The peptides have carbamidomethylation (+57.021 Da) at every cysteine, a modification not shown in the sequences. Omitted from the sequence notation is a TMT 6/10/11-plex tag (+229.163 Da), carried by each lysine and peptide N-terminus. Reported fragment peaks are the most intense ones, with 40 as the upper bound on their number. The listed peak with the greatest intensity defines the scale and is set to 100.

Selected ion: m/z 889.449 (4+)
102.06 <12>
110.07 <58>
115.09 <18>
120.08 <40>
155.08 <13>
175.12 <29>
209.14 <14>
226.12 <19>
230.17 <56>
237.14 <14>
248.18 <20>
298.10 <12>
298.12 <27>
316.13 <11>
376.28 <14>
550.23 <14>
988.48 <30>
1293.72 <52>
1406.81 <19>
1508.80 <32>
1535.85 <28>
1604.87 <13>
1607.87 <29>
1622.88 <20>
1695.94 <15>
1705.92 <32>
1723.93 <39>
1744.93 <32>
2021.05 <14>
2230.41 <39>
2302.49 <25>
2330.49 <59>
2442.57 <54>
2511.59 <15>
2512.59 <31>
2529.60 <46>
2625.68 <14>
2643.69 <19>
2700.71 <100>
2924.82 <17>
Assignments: imm. E = 102.06, y1 = 175.12, intact tag = 230.17, internal SPM-H2O = 298.12, internal SPM = 316.13, y4 = 550.23, y8 = 988.48, b10 = 1293.72, b11 = 1406.81, b12 = 1535.85, b13-H2O = 1604.87, b13 = 1622.88, a14 = 1695.94, b14-H2O = 1705.92, b14 = 1723.93, b17-H2O = 2021.05
Best hit: LTPRPSPSPMIESTPMSIAGDATPLLDEMDR (confidence 90%)
Modifications: only the fixed ones
Formula: C149[13C]4H253N38[15N]O51S3
Cleavages seen: 8 of 30
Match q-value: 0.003
Protein match: Transcription elongation factor SPT6 (SUPT6H, Q7KZ85)
Residues: 1696-1726
Protein's organism: Homo sapiens

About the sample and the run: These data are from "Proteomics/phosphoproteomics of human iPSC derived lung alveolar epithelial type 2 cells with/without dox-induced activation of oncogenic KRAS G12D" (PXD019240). Taxonomy: Homo sapiens. Sample conditions: strain: iPSC line with NKX2-1 GFP and SFTPC tdTomato reporters; material: iPSC-derived alveolar epithelial type 2 cells; genotype: doxycycline-inducible KRAS G12D in AAVS1; extract: whole proteome; tmt mix: doxycycline vs vehicle. Peptides were produced with trypsin as the protease. The experiment used Q Exactive HF-X as its mass spectrometer. Fragment peaks have been charge-reduced to 1+ wherever their charge could be determined.